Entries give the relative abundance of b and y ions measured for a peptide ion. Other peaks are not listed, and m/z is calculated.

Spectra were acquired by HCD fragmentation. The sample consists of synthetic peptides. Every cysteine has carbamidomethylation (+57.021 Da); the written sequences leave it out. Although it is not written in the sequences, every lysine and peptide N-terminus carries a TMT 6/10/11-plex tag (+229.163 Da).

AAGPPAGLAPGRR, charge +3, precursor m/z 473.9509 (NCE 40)
175.12 270 y1
243.15 110 y4^2
278.67 50 y5^2
301.21 70 b1
363.72 20 y7^2
372.24 120 b2
388.24 10 y3
429.27 999 b3
447.77 30 y9^2
485.29 130 y4
496.29 50 y10^2
524.80 20 y11^2
526.32 60 b4
556.33 50 y5
560.32 30 y12^2
623.37 30 b5
669.42 10 y6
694.41 60 b6
726.44 40 y7
751.43 250 b7
797.47 30 y8
864.51 20 b8
894.53 40 y9

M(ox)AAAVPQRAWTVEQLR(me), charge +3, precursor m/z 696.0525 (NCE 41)
189.13 999 y1
302.22 70 y2
377.21 60 b1
430.28 260 y3
448.24 60 b2
519.28 90 b3
559.32 100 y4
586.83 50 y9^2
590.32 220 b4
658.39 120 y5
664.36 30 b10^2
689.39 160 b5
699.39 190 y11^2
714.88 30 b11^2
748.92 50 y12^2
759.44 230 y6
784.44 100 y13^2
819.96 150 y14^2
828.94 20 b13^2
855.48 440 y15^2
945.52 160 y7
1016.55 230 y8

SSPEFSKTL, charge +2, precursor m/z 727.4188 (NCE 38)
233.15 10 y2
317.20 869 b1
404.23 999 b2
501.29 20 b3
525.81 50 y7^2
569.32 20 y8^2
590.41 260 y3
611.35 430 b7^2
630.33 480 b4
661.87 340 b8^2
677.44 380 y4
777.40 260 b5
824.51 330 y5
864.43 170 b6
953.55 70 y6
1050.60 629 y7
1137.64 270 y8

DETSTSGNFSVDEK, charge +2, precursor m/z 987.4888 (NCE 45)
345.20 999 b1
376.28 539 y1
474.24 539 b2
505.32 370 y2
575.29 300 b3
620.35 150 y3
662.32 220 b4
763.37 110 b5
806.45 60 y5
850.40 50 b6
907.42 90 b7
1021.46 190 b8

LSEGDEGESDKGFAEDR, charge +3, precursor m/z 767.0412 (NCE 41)
175.12 999 y1
290.15 450 y2
343.25 330 b1
419.19 40 y3
430.29 160 b2
490.23 70 y4
526.29 270 y7^2
559.33 130 b3
583.80 10 y8^2
616.35 60 b4
627.32 50 y9^2
637.29 40 y5
694.32 90 y6
720.35 40 y11^2
731.38 290 b5
784.87 50 y12^2
803.40 20 b11^2
831.91 30 b12^2
860.42 70 b6
870.90 10 y14^2
905.45 10 b13^2
917.44 50 b7
978.93 20 y16^2
1046.48 40 b8
1051.57 30 y7
1063.00 30 b16^2
1133.52 10 b9
1248.54 60 b10